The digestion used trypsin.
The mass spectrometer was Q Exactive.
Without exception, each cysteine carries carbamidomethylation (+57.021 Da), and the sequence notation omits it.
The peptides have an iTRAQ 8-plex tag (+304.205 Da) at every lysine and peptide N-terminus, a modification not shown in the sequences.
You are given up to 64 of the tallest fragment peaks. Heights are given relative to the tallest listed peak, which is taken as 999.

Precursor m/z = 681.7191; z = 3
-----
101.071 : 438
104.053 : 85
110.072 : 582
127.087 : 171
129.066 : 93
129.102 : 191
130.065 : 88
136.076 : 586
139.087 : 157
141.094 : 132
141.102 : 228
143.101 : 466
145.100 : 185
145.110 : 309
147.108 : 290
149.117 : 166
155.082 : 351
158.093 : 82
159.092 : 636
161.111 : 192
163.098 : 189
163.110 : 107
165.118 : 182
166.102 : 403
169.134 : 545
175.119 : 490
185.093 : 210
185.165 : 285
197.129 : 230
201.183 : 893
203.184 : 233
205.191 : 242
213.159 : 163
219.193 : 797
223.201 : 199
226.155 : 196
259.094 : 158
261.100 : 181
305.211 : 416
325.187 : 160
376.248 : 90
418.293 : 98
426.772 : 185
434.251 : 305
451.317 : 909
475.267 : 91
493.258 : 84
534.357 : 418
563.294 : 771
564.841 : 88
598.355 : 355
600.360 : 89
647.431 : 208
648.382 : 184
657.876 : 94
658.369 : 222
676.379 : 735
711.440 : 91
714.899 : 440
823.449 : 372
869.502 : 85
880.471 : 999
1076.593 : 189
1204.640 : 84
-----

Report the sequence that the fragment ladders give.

Precursor neutral mass is 2042.135 Da (m/z 681.7191, charge state 3+).

Reading from the C-terminal end, the y series starts at water plus a proton (19.018):
y1 451.317: +432.299 = K(+304.21)
y2 598.355: +147.038 = M(+15.99)
y3 711.440: +113.085 = L/I
MH+ - last y ion: 1331.70 = unidentified residues

b series, reading in from the N-terminus, initial value a proton (1.007):
b1 434.251: +433.244 = E with the terminal +304.21
b2 563.294: +129.043 = E
b3 676.379: +113.085 = L/I
b4 823.449: +147.070 = F
b5 880.471: +57.022 = G
b7 1076.593: +196.122 = maybe P + V; order not shown
b8 1204.640: +128.047 = Q

b 1204.640 plus y 711.440 differs from the neutral mass plus two protons by 128.07 = Q

From these steps alone: EELFG<196.122>QQLM[Oxidation]K. L stands for leucine or isoleucine, which have the same mass.

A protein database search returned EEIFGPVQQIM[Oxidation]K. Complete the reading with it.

196.122 = PV (calculated 196.121)
Its calculated mass is 2042.133 Da, and the precursor gives 2042.135.

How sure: 0.99
Fragment ions: [(101.071, "immonium Q"), (104.053, "immonium M"), (305.211, "whole tag"), (325.187, "internal PVQ"), (434.251, "b1"), (451.317, "y1"), (534.357, "y2-CH4SO"), (563.294, "b2"), (598.355, "y2"), (648.382, "a3"), (658.369, "b3-H2O"), (676.379, "b3"), (711.440, "y3"), (823.449, "b4"), (880.471, "b5"), (1076.593, "b7"), (1204.640, "b8")]